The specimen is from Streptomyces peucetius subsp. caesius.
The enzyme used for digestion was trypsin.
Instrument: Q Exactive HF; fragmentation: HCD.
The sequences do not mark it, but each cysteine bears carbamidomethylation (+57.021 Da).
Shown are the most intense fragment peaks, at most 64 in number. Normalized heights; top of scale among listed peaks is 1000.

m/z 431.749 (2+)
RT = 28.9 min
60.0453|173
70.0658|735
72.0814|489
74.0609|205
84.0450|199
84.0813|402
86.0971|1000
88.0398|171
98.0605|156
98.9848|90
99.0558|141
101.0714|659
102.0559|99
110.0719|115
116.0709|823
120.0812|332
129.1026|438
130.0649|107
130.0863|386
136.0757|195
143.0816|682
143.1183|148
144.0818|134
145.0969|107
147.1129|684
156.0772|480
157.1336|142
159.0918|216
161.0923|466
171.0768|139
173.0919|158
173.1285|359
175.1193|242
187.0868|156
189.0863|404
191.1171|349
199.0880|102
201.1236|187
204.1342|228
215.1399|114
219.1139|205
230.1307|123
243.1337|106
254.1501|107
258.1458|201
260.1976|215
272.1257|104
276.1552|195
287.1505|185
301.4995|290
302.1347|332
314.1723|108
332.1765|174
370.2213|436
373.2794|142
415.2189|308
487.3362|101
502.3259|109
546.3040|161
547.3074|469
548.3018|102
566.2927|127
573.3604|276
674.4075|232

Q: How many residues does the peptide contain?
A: 8 residues long.

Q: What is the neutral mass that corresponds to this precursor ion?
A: The neutral mass is 861.483 Da, from (m/z − 1.00728) × 2.

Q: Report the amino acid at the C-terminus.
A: K, lysine.

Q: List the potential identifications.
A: STTAELLK
Probability correct: 0.99

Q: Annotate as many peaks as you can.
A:
a1+: 60.0453
Imm-T: 74.0609
Imm-E-H2O: 84.0450
Imm-K-NH3: 84.0813
Imm-L/I: 86.0971
Imm-E: 102.0559
y1-H2O+: 129.1026
y1-NH3+: 130.0863
y1+: 147.1129
a2+: 161.0923
b2-H2O+: 171.0768
b2+: 189.0863
y2+: 260.1976
b3-H2O+: 272.1257
TAE internal: 302.1347
AEL internal: 314.1723
y3+: 373.2794
TAEL internal: 415.2189
y4+: 502.3259
y5+: 573.3604
y6+: 674.4075

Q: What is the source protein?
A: 3-hydroxyacyl-CoA dehydrogenase NAD-binding domain-containing protein (OGH68_29135, A0ABY6IHF2), residues 2 to 9.